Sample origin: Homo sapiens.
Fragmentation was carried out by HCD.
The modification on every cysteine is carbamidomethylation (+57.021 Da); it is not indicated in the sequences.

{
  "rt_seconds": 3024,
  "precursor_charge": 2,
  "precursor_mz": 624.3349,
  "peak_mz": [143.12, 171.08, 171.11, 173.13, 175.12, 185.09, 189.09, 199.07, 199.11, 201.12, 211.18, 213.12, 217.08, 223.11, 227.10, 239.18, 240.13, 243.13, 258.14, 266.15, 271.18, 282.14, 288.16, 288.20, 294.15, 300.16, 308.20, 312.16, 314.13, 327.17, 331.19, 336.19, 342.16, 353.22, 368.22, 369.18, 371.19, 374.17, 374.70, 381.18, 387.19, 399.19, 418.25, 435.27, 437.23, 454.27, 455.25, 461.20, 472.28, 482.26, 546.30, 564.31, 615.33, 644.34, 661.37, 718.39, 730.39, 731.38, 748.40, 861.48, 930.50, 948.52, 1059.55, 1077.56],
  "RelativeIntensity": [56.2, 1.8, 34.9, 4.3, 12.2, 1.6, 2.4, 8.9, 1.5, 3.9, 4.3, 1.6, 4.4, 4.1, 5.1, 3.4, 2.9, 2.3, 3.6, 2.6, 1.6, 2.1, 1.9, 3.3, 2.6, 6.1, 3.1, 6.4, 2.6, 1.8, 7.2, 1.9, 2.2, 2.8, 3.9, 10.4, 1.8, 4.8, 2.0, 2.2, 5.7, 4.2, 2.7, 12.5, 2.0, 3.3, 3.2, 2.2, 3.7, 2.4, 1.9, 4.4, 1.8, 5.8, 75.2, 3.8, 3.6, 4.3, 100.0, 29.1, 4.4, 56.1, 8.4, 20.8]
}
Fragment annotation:
mz,ion
748.40,y6
661.37,y5
143.12,a2
948.52,y8
171.11,b2
861.48,y7
1077.56,y9
435.27,y3
175.12,y1
369.18,b4-H2O
199.07,int ES-H2O
1059.55,y9-H2O
331.19,y5(2+)
300.16,b3
644.34,y5-NH3
387.19,b4
227.10,int PE
374.17,int PEF
930.50,y8-H2O
564.31,y4
217.08,int ES
173.13,int SL-CO
731.38,y6-NH3
201.12,int SL
730.39,y6-H2O
288.20,y2
418.25,y3-NH3
314.13,int SPE
189.09,int ES-CO
482.26,b5-H2O
243.13,int LE
461.20,int SPEF
282.14,b3-H2O
374.70,y6(2+)
288.16,int SLS
546.30,y4-H2O
615.33,precursor-H2O(2+)
185.09,int SP
271.18,y2-NH3
199.11,int PE-CO
Candidate: GLESLSPEFLR
Confidence in the match: confident, 99%
PTMs: none | Monoisotopic mass: 1246.6558 Da | Species: Homo sapiens